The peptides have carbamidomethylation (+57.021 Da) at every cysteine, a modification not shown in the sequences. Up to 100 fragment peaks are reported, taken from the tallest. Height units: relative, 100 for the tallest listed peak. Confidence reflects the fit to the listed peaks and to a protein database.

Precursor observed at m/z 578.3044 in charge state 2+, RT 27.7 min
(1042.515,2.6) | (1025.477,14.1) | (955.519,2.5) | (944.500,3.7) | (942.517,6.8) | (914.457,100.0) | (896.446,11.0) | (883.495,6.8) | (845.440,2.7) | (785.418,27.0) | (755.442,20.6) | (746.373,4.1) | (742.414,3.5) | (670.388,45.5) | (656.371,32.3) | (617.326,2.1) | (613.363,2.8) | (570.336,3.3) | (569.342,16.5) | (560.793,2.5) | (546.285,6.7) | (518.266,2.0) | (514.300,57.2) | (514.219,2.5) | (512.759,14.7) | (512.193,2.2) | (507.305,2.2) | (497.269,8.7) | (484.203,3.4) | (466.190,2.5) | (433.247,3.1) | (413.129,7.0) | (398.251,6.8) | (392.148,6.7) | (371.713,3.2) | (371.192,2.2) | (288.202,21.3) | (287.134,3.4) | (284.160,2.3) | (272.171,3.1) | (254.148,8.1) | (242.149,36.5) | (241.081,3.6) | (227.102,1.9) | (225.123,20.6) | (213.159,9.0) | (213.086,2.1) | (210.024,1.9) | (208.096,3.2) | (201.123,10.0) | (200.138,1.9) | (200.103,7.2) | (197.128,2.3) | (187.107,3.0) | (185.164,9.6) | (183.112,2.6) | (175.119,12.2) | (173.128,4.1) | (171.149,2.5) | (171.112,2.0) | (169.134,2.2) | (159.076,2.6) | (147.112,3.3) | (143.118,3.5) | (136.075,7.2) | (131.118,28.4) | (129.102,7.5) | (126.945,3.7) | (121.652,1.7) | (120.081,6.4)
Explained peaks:
| m/z | ion |
|---|---|
| 169.13 | internal-VP-CO |
| 175.12 | y1 |
| 197.13 | internal-VP |
| 225.12 | b2-NH3 |
| 227.10 | internal-PE |
| 242.15 | b2 |
| 254.15 | internal-GVP |
| 288.20 | y2 |
| 371.19 | b3 |
| 497.27 | y4-NH3 |
| 512.76 | y9-H2O++ |
| 514.30 | y4 |
| 613.36 | y5 |
| 670.39 | y6 |
| 785.42 | y7 |
| 896.45 | y8-H2O |
| 914.46 | y8 |
| 1042.52 | y9 |
Candidate sequences:
  LQEN[+0.9840]GVPELR [very high]
Modifications: deamidation on N4
Elemental formula: C49H82N14O18
Monoisotopic mass: 1154.5932 Da
Error: +0.9 ppm
Backbone bonds with an ion: 8 of 9
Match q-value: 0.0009
Precursor neutral mass: 1154.594 Da

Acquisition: Proteolysis was carried out with trypsin. Fragmentation mode: HCD.